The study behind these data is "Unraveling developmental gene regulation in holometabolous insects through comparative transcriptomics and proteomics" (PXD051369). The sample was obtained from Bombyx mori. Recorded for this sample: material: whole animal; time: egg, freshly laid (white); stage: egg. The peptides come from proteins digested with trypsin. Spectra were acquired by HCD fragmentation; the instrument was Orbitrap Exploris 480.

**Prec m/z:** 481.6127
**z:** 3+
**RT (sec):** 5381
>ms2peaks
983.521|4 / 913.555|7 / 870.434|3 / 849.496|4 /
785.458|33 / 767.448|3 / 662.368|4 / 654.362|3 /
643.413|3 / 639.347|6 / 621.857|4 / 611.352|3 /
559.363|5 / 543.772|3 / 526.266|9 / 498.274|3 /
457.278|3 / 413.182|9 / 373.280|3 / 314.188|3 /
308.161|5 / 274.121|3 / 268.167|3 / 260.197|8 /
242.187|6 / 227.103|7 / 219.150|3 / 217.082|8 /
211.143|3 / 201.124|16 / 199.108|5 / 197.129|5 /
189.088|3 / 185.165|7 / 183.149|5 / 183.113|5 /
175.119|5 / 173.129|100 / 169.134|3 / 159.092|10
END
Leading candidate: TVTDIKPEWLLK
Posterior probability: 0.99
Theoretical neutral mass: 1441.8181 Da
Error: -1.2 ppm
Intensity explained: 77%
Backbone bonds with an ion: 6 of 11
Residues whose order the peaks leave open: T1-V2, T3-I5, P7-E8, L11-K12
Fragment annotation: 159.092 [W immonium] | 173.129 [a2] | 183.113 [b2-H2O] | 189.088 [internal-TD-CO] | 199.108 [internal-PE-CO] | 201.124 [b2] | 217.082 [internal-TD] | 227.103 [internal-PE] | 242.187 [y2-H2O] | 260.197 [y2] | 373.280 [y3] | 413.182 [internal-PEW] | 457.278 [y7^2+] | 526.266 [internal-PEWL] | 559.363 [y4] | 621.857 [y10^2+] | 639.347 [internal-PEWLL] | 767.448 [y6-H2O] | 785.458 [y6] | 913.555 [y7]